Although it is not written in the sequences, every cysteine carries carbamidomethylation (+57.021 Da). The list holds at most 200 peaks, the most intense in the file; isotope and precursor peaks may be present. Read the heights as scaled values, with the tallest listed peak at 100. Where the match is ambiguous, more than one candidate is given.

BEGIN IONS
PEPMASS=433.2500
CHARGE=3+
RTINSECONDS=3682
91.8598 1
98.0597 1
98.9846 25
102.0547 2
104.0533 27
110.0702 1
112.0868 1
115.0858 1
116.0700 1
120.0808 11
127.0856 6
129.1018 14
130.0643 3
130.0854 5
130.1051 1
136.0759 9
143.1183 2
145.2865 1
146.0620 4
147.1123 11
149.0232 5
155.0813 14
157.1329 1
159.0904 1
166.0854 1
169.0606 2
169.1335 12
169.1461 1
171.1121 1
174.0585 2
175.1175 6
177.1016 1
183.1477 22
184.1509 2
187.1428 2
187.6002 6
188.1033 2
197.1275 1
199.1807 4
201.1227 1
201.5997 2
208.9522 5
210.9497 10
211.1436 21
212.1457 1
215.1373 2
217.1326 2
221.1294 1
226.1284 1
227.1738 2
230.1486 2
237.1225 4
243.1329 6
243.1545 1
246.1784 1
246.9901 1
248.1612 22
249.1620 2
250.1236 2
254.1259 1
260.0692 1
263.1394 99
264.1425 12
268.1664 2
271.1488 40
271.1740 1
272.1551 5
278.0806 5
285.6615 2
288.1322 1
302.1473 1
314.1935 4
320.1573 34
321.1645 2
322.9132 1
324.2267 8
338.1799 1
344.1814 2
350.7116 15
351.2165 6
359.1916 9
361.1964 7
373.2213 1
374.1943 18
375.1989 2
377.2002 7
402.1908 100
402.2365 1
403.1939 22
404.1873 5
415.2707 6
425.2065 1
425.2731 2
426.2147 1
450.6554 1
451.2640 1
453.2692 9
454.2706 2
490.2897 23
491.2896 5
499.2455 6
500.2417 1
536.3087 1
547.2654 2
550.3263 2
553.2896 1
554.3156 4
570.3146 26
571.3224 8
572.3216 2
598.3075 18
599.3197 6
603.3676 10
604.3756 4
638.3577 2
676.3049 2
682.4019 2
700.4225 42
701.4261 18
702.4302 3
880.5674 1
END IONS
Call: RNMPVPILETK
Estimated confidence: 0.90
Modified residues: none | Elemental formula: C57H100N16O16S | Monoisotopic mass: 1296.7224 Da | Error: +4.4 ppm | Share of listed intensity explained: 62% | Backbone bonds with an ion: 9 of 10 | Precursor neutral mass: 1296.728 Da
Peak assignments: 102.0547 is Imm-E; 104.0533 is Imm-M; 112.0868 is Imm-R-NH3; 116.0700 is y2-NH3²⁺; 129.1018 is y1-H2O; 130.0854 is y1-NH3; 130.1051 is y1-H2O isotope; 147.1123 is y1; 169.1335 is int(PV-CO); 183.1477 is int(PI-CO); 184.1509 is int(PI-CO) isotope; 197.1275 is int(PV); 199.1807 is int(IL-CO); 201.5997 is b3²⁺; 211.1436 is int(PI); 212.1457 is int(PI) isotope; 215.1373 is int(LE-CO); 227.1738 is int(IL); 230.1486 is y2-H2O; 243.1329 is int(LE); 243.1545 is a2; 248.1612 is y2; 249.1620 is y2 isotope; 250.1236 is b4²⁺; 254.1259 is b2-NH3; 271.1488 is b2; 272.1551 is b2 isotope; 324.2267 is int(PIL); 344.1814 is int(LET); 350.7116 is y6²⁺; 351.2165 is y6²⁺ isotope; 359.1916 is y3-H2O; 374.1943 is a3; 375.1989 is a3 isotope; 377.2002 is y3; 402.1908 is b3; 403.1939 is b3 isotope; 453.2692 is int(PILE); 454.2706 is int(PILE) isotope; 490.2897 is y4; 491.2896 is y4 isotope; 499.2455 is b4; 554.3156 is int(PILET); 570.3146 is a5; 571.3224 is a5 isotope; 572.3216 is a5 2nd isotope; 598.3075 is b5; 603.3676 is y5; 604.3756 is y5 isotope; 682.4019 is y6-H2O; 700.4225 is y6; 701.4261 is y6 isotope; 702.4302 is y6 2nd isotope

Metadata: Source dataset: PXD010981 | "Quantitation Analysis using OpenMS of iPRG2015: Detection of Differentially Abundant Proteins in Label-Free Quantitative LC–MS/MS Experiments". The sample analysed here came from Saccharomyces cerevisiae. Benchmark study testing how statistical analysis affects the detection of differentially abundant proteins in label-free LC-MS/MS. Four samples with a constant yeast tryptic digest background were spiked with six proteins at different known amounts, and each sample was analysed in three acquisitions. This project holds the OpenMS analysis exported to mzTab. Yeast tryptic digest (200 ng) spiked with six protein digests; reduced, iodoacetamide-alkylated, trypsin digested; 110 min C18 nanoLC gradient on Easy-nLC 1000; Q Exactive DDA top-10 HCD, profile mode. Experimental condition: strain: S288c (ATCC 204508); material: tryptic digest of whole cells with spiked-in protein digests; spike-in mixture: sample 1. Digestion was done with trypsin. The peptide ions were fragmented by HCD; the mass spectrometer was Q Exactive.